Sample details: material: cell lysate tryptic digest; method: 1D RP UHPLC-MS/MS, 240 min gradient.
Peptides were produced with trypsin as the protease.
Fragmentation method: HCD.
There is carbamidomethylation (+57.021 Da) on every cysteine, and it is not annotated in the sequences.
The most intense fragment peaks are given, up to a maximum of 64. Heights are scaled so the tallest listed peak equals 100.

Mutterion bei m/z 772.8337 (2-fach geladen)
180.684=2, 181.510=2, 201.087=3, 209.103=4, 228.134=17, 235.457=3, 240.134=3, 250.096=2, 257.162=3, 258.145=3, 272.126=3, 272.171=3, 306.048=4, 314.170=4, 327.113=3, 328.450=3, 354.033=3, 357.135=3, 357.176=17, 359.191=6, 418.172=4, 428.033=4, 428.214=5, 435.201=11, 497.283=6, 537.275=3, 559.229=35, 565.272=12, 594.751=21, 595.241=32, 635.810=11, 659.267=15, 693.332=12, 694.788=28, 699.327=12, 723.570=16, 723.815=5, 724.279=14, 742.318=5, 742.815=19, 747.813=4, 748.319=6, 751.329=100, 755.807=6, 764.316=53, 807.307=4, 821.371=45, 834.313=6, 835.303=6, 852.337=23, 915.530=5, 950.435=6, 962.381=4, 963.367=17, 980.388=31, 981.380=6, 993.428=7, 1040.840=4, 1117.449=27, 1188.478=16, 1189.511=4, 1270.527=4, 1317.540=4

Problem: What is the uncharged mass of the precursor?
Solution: Taking the proton mass 1.00728 off the m/z and then multiplying by 2 gives 1543.653 Da.

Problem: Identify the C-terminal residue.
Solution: Lysine, i.e. K.

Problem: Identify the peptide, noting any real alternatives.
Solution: [Carbamyl]-LAEAHQQECCQK
Est. probability: 0.99
Other candidates: none found

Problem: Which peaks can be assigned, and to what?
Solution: 764.32: parent-NH3++ | 559.23: y8++ | 595.24: y4+ | 980.39: y7+ | 694.79: y11++ | 1117.45: y8+ | 852.34: y6+ | 594.75: y9++ | 357.18: b3+ | 228.13: b2+ | 963.37: y7-NH3+ | 1188.48: y9+ | 659.27: y10++ | 724.28: y5+ | 693.33: b6+ | 565.27: b5+ | 435.20: y3+ | 950.44: b8+ | 835.30: y6-NH3+ | 834.31: y6-H2O+ | 428.21: b4+ | 209.10: internal-AH | 962.38: y7-H2O+ | 1317.54: y10+ | 418.17: y3-NH3+ | 537.28: a5+ | 201.09: internal-AE | 272.13: internal-AEA | 257.16: y2-H2O+ | 258.15: y2-NH3+

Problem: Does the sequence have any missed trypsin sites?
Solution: No missed cleavages.